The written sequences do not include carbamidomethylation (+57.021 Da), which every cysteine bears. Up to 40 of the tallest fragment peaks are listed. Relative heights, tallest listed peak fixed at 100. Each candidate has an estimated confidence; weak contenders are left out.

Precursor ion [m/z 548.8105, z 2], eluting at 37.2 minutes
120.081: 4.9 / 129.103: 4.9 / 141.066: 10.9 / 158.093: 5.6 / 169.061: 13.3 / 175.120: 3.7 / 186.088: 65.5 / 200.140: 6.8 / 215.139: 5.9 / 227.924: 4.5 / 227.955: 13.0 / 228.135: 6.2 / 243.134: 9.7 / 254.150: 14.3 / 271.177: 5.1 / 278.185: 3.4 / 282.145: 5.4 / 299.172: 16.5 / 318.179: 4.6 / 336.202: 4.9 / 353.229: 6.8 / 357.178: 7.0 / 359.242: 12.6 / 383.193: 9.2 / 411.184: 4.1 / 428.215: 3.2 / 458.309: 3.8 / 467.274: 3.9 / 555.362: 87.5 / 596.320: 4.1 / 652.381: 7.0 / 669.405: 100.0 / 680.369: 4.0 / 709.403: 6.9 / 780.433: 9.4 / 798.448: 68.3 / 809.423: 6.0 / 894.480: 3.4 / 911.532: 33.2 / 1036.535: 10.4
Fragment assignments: y3 +RLA 359.242; y4 +V 458.309; y5 +P 555.362; y5^2 278.185; y6 +N 669.405; y7 +E 798.448; y8 +L 911.532; b2 +AN 186.088; b3 +L 299.172; b4 +E 428.215; b8 894.480; y6-17 652.381; y7-18 780.433; b2-17 169.061; b3-17 282.145; b4-17 411.184; a2 158.093; a3 271.177; internal NL-28 200.140; internal LE-28 215.139; internal NL 228.135; internal LE 243.134; internal PVR 353.229; internal NLE 357.178; internal NPVR 467.274
Peptide call: ANLENPVRLA (0.99)
Modified residues: none; Elemental formula: C47H81N15O15; Theoretical neutral mass: 1095.6037 Da; Precursor error: +2.5 ppm; Explained intensity: 82%; Backbone bonds with an ion: 7 of 9; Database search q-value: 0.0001; Residues the ladder does not order: A1-N2, L9-A10

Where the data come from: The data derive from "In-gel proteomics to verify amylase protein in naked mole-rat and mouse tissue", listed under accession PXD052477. The study covers Mus musculus and Heterocephalus glaber. Tissue homogenized in RIPA, SDS-PAGE, gel bands (22-65 kDa) excised, reduced, alkylated, trypsin digested, StageTip cleanup; nanoLC C18 on Orbitrap Exploris 480 with FAIMS (-40/-60 V), DDA top 12. Conditions of this sample: extract: in-gel tryptic digest. Digestion of the proteins employed trypsin. Setup: Orbitrap Exploris 480, HCD.